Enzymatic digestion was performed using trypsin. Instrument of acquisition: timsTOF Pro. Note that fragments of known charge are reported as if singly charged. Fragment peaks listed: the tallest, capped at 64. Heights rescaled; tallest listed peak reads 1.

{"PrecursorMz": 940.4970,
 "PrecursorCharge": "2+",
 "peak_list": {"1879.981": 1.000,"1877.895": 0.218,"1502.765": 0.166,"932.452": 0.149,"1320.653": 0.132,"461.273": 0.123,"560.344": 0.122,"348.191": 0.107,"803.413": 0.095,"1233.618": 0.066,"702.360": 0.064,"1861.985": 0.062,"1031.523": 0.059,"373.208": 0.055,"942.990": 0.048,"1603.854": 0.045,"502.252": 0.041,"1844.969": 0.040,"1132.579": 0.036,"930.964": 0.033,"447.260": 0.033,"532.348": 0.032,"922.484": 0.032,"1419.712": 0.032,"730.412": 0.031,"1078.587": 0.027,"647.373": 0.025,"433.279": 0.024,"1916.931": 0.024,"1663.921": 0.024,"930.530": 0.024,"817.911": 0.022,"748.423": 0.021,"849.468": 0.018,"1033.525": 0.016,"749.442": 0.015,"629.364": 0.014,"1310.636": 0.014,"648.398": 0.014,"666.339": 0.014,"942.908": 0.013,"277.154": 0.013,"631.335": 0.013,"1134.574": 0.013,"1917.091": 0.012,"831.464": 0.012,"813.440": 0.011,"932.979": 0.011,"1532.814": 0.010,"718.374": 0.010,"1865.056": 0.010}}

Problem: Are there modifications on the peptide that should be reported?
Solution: Yes, specifically lactylation on K12.

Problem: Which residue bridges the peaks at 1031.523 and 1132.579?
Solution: Delta = 101.056; match: threonine (T) (residue mass 101.048).

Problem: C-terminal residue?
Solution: Lysine (K)

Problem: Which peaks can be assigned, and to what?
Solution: {"y3": 373.208, "y4": 502.252, "y5": 702.360, "y6": 803.413, "y7": 932.452, "y8": 1031.523, "y9": 1132.579, "y10": 1233.618, "y11": 1320.653, "y12": 1419.712, "y13": 1532.814, "y14": 1603.854, "b2": 277.154, "b3": 348.191, "b4": 461.273, "b5": 560.344, "b6": 647.373, "b7": 748.423, "b8": 849.468, "b6-H2O": 629.364, "b7-H2O": 730.412, "b8-H2O": 831.464, "b9-H2O": 930.530, "a4": 433.279, "a5": 532.348, "precursor": 1879.981}

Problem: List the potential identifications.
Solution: YIAIVSTTVETK[Lactyl]EPEK
How sure: 0.90
Also possible: none in contention

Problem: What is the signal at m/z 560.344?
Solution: Identity of m/z 560.344: b5 - the first 5 residues (YIAIV), charge 1+.

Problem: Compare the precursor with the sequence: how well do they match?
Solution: The calculated m/z comes out at 940.4986, for an error of -1.7 ppm.